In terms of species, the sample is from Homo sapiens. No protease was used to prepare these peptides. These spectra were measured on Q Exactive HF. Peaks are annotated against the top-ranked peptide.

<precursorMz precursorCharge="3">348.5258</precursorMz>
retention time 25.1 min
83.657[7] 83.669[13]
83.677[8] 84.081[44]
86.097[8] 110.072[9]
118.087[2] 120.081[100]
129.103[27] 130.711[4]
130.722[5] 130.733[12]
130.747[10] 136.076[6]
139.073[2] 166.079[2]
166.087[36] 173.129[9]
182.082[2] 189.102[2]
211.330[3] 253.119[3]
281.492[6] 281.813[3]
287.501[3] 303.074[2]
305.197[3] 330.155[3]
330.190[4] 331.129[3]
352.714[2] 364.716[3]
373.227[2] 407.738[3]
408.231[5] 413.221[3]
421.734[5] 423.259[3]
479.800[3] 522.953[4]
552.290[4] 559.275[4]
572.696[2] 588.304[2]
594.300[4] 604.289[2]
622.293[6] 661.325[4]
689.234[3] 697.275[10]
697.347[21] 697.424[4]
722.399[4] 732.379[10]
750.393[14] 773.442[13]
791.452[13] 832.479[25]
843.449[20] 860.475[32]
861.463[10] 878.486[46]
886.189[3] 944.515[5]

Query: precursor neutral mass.
Multiplying (m/z − 1.00728) by 3 gives a neutral mass of 1042.556 Da.

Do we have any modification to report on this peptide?
No, none.

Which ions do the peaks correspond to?
166.087: y1 +F
253.119: y2 +S
129.103: b2++ +KK
352.714: b6++
791.452: b7 +S
878.486: b8 +S
622.293: y6-H2O
773.442: b7-H2O
860.475: b8-H2O
861.463: b8-NH3
84.081: Imm-K-NH3
120.081: Imm-F

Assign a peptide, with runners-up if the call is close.
- KKFRSGSSF (fairly high)

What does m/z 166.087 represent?
The peak at m/z 166.087 is the ion y1, which here means the last residue (F), charge 1+.

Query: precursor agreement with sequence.
-0.4 ppm, based on a calculated m/z of 348.5259.

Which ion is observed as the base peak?
Peak m/z 120.081 -> Imm-F: the immonium ion of phenylalanine.